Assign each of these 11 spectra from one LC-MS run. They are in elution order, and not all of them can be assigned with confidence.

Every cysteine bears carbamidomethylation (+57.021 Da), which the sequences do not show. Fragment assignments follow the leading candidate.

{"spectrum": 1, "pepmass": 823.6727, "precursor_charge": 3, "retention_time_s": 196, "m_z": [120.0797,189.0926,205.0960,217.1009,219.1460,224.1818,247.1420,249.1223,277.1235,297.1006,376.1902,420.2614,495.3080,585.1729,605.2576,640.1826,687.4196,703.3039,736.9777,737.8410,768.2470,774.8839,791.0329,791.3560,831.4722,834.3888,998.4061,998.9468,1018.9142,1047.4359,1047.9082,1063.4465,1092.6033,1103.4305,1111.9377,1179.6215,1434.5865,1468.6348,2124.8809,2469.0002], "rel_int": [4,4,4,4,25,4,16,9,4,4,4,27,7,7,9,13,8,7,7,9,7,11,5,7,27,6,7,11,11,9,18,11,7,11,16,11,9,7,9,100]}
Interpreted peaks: 687.4196 [y6], 831.4722 [y8], 1092.6033 [y11], 1179.6215 [y12], 1018.9142 [y19 2+], 1047.4359 [y20 2+], 1111.9377 [y21 2+], 247.1420 [b2], 376.1902 [b3], 605.2576 [b6], 2124.8809 [y21-H3PO4], 1103.4305 [y21-NH3 2+], 219.1460 [a2], 120.0797 [Imm-F]
Interpretation: VFEGGDS(ph)DNECSGGFGSSTVRPK (0.80) / VFEGGDSDNECS(ph)GGFGSSTVRPK (0.05)
Same sequence; the site is what is uncertain.
Measured neutral mass: 2467.996 Da

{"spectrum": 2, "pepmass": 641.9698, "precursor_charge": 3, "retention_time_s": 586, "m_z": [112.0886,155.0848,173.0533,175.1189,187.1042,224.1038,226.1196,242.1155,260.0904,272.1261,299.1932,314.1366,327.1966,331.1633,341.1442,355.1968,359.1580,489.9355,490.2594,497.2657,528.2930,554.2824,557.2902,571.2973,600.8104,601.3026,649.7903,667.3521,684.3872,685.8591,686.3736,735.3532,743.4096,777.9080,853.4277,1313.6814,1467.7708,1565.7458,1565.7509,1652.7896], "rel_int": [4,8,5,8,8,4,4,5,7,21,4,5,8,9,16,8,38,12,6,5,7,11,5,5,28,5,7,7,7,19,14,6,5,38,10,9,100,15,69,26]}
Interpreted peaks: 175.1189 [y1], 649.7903 [y12 2+], 1565.7458 [y15], 1652.7896 [y16], 173.0533 [b2], 272.1261 [b3], 359.1580 [b4], 571.2973 [y5-H3PO4], 684.3872 [y6-H3PO4], 557.2902 [y11-H3PO4 2+], 600.8104 [y12-H3PO4 2+], 1313.6814 [y13-H3PO4], 685.8591 [y14-H3PO4 2+], 1467.7708 [y15-H3PO4], 777.9080 [y16-H3PO4 2+], 341.1442 [b4-H2O], 331.1633 [a4], 224.1038 [SPG-H2O internal], 242.1155 [SPG internal], 355.1968 [SPGL internal], 112.0886 [Imm-R-NH3]
Interpretation: GDVSPGLSSGVGELGS(ph)NRR (0.80) / GDVSPGLSS(ph)GVGELGSNRR (0.15)
Same sequence; the site is what is uncertain.
Measured neutral mass: 1922.888 Da

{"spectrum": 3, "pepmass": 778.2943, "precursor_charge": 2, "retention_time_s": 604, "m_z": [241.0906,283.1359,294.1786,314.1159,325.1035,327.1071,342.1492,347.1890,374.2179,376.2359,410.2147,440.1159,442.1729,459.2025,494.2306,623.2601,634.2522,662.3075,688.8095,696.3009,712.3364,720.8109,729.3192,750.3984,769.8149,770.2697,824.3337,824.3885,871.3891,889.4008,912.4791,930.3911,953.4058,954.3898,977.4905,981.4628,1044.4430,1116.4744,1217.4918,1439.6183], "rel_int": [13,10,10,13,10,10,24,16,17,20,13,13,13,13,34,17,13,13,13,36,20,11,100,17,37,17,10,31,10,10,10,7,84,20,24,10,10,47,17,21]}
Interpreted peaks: 347.1890 [y3], 494.2306 [y4], 696.3009 [y6], 953.4058 [y8], 1116.4744 [y9], 440.1159 [b4], 889.4008 [y8-CH4SO], 241.0906 [b3-H3PO4], 634.2522 [b6-H3PO4], 729.3192 [p-H3PO4 2+]
Interpretation: S(ph)GNTYEQAMM(ox)EAK (0.90) / S(ph)GNTYEQAM(ox)MEAK (0.10)
Same sequence; the site is what is uncertain.
Modified residues: phosphorylation on S1 and oxidation on M10
Intensity explained: 44%
Measured neutral mass: 1554.574 Da

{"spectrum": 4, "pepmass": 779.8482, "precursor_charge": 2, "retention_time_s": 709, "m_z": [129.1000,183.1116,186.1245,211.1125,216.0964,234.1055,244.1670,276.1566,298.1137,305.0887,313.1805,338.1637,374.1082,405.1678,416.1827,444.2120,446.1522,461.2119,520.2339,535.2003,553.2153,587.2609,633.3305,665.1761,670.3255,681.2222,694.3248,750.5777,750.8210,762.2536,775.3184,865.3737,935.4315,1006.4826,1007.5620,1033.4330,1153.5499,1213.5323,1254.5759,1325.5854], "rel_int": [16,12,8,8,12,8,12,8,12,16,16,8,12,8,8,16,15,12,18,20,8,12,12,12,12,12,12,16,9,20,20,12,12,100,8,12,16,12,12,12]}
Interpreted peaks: 234.1055 [y2], 1006.4826 [y9], 1153.5499 [y10], 1254.5759 [y11], 305.0887 [b3], 553.2153 [b5], 865.3737 [b8], 1325.5854 [b12], 216.0964 [y2-H2O], 535.2003 [b5-H2O]
Interpretation: SGCTFPSKPSFESQ (0.90)
Modified residues: only the fixed ones
Intensity explained: 37%
Measured neutral mass: 1557.682 Da

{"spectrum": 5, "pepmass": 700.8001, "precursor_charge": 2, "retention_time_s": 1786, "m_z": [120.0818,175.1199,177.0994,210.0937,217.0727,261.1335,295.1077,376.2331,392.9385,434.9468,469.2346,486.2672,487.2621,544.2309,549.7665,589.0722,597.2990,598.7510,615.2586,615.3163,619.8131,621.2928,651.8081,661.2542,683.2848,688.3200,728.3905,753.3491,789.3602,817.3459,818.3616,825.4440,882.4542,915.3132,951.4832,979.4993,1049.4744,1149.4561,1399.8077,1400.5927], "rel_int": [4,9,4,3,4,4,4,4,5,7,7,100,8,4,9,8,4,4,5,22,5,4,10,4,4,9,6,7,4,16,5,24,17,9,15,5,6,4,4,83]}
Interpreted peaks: 175.1199 [y1], 486.2672 [y4], 615.3163 [y5], 728.3905 [y6], 825.4440 [y7], 882.4542 [y8], 1049.4744 [y9], 598.7510 [y10 2+], 469.2346 [y4-NH3], 597.2990 [y5-H2O], 951.4832 [y9-H3PO4], 549.7665 [y10-H3PO4 2+], 688.3200 [b7-H3PO4], 817.3459 [b8-H3PO4], 177.0994 [a2], 651.8081 [p-H3PO4 2+], 1400.5927 [p], 120.0818 [Imm-F]
Interpretation: GFM(ox)S(ph)GPLEPVDR (0.99)
Modified residues: oxidation on M3 and phosphorylation on S4
Intensity explained: 76%
Measured neutral mass: 1399.586 Da

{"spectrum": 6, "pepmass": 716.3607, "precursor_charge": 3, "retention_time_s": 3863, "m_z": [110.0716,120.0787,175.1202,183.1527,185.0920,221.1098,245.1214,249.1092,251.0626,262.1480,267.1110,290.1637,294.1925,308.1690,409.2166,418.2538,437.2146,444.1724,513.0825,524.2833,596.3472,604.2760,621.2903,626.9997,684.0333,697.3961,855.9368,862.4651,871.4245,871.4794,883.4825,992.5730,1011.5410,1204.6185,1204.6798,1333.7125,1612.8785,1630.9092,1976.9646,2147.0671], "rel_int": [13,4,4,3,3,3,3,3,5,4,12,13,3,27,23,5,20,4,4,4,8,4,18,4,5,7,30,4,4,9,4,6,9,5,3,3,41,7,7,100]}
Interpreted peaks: 175.1202 [y1], 262.1480 [y2], 409.2166 [y3], 621.2903 [y5], 855.9368 [y15 2+], 1976.9646 [y17], 308.1690 [b3], 437.2146 [b4], 245.1214 [y2-NH3], 604.2760 [y5-NH3], 1612.8785 [y15-H3PO4], 871.4794 [y16-H3PO4 2+], 290.1637 [b3-H2O], 2147.0671 [p], 110.0716 [Imm-H], 120.0787 [Imm-F]
Interpretation: GLHEPLLGSSLVRS(ph)PDFSR (0.70) / GLHEPLLGSS(ph)LVRSPDFSR (0.10) / GLHEPLLGS(ph)SLVRSPDFSR (0.05)
Same sequence; the site is what is uncertain.
Measured neutral mass: 2146.060 Da

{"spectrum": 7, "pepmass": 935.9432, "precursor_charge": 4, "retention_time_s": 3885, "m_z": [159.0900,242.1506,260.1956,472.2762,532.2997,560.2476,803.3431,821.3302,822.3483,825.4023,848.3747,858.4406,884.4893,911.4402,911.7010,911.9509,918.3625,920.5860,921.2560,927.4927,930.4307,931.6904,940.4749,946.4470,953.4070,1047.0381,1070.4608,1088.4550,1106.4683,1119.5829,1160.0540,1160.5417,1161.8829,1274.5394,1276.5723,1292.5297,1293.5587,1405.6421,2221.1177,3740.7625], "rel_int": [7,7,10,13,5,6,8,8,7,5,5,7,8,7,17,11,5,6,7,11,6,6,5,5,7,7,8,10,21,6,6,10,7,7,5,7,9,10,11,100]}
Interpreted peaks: 260.1956 [y2], 472.2762 [y4], 825.4023 [y14 2+], 560.2476 [b5], 821.3302 [b8], 1106.4683 [b11], 1292.5297 [b12], 1405.6421 [b13], 1119.5829 [y20-H3PO4 2+], 1160.0540 [y20-NH3 2+], 803.3431 [b8-H2O], 1088.4550 [b11-H2O], 1274.5394 [b12-H2O], 911.4402 [p-H3PO4 4+], 931.6904 [p-NH3 4+], 159.0900 [Imm-W]
Interpretation: TSFSHSSSPSTWLQQETSIS(ph)PKREDTVNAPDLK (0.65) / TSFSHSSSPSTWLQQETSISPKREDT(ph)VNAPDLK (0.15)
Same sequence; the site is what is uncertain.
Measured neutral mass: 3739.744 Da

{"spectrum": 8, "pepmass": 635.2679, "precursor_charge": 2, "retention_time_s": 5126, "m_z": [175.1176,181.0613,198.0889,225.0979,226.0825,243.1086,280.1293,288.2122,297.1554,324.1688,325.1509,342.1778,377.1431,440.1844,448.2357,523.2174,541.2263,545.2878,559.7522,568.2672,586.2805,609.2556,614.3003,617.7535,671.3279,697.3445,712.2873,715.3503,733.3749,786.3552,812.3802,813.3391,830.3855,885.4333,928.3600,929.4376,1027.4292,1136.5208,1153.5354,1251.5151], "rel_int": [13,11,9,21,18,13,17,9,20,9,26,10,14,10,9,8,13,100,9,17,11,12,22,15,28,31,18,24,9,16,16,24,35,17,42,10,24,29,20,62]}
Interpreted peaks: 175.1176 [y1], 448.2357 [y3], 545.2878 [y4], 712.2873 [y5], 813.3391 [y6], 928.3600 [y7], 1027.4292 [y8], 243.1086 [b2], 342.1778 [b3], 715.3503 [y6-H3PO4], 830.3855 [y7-H3PO4], 225.0979 [b2-H2O], 226.0825 [b2-NH3], 324.1688 [b3-H2O], 325.1509 [b3-NH3], 440.1844 [b4-NH3], 541.2263 [b5-NH3], 586.2805 [p-H3PO4 2+]
Interpretation: QNVDTS(ph)PCLR (0.99)
Modified residues: phosphorylation on S6
Intensity explained: 51%
Measured neutral mass: 1268.521 Da

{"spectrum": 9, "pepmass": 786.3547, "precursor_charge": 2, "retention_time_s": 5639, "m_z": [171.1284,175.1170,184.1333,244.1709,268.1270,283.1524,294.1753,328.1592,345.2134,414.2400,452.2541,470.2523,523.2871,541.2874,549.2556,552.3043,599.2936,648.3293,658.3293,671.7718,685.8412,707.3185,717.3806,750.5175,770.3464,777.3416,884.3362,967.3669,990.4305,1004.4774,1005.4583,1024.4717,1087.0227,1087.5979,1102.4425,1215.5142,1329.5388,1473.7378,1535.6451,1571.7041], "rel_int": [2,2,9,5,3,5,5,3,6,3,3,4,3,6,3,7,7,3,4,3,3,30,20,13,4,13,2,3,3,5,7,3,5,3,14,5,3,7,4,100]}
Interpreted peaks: 345.2134 [y3], 717.3806 [y7], 1102.4425 [y10], 1215.5142 [y11], 707.3185 [y13 2+], 470.2523 [b5], 541.2874 [b6], 414.2400 [y4-H2O], 1004.4774 [y10-H3PO4], 658.3293 [y13-H3PO4 2+], 452.2541 [b5-H2O], 523.2871 [b6-H2O], 777.3416 [p-H2O 2+]
Interpretation: GTPTLAM(ox)S(ph)PTSSTPK (0.85)
Modified residues: oxidation on M7 and phosphorylation on S8
Intensity explained: 35%
Measured neutral mass: 1570.695 Da

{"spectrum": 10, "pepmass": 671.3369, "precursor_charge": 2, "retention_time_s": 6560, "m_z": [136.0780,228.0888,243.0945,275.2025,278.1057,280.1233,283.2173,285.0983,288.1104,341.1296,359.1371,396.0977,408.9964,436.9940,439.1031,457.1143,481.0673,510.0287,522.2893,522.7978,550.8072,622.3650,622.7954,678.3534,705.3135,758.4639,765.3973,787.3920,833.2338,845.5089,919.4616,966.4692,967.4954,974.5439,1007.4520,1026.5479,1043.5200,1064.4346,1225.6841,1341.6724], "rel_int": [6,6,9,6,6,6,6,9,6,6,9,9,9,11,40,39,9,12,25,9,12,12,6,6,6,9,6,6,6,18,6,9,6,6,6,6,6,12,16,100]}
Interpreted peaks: 275.2025 [y2], 758.4639 [y7], 845.5089 [y8], 974.5439 [y9], 522.2893 [y10-H3PO4 2+], 1341.6724 [p]
Interpretation: VTS(ph)ESGLEALKK (0.80) / VT(ph)SESGLEALKK (0.05)
Same sequence; the site is what is uncertain.
Measured neutral mass: 1340.659 Da

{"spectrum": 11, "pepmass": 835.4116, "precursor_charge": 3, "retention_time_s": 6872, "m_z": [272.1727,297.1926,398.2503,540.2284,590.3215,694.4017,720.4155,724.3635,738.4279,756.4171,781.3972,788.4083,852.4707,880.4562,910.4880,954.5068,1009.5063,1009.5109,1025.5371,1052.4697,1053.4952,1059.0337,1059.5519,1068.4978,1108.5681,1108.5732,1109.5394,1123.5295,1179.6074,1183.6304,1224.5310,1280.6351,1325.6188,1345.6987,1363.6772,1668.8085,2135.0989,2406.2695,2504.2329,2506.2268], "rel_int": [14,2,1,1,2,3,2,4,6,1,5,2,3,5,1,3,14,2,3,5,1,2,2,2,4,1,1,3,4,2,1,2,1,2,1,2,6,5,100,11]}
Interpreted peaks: 272.1727 [y2], 540.2284 [y4], 1052.4697 [y9], 1123.5295 [y10], 1325.6188 [y12], 398.2503 [b4], 724.3635 [b7], 781.3972 [b8], 880.4562 [b9], 1009.5063 [b10], 1108.5732 [b11], 1179.6074 [b12], 1280.6351 [b13], 1668.8085 [b17], 738.4279 [y7-H3PO4], 954.5068 [y9-H3PO4], 1025.5371 [y10-H3PO4], 1363.6772 [b14-H2O], 2135.0989 [b22-H3PO4], 852.4707 [a9], 297.1926 [PAK internal]
Interpretation: RLAGPNDGVEVATTASEPAKTS(ph)PR (0.90) / RLAGPNDGVEVATTASEPAKT(ph)SPR (0.05)
Same sequence; the site is what is uncertain.
Modified residues: phosphorylation on S22
Intensity explained: 37%
Measured neutral mass: 2503.213 Da

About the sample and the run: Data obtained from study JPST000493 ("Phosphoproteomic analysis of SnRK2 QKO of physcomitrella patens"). Experimental condition: organism: Physcomitrella patens. Enzymatic digestion was performed using trypsin. Recorded on TripleTOF 5600.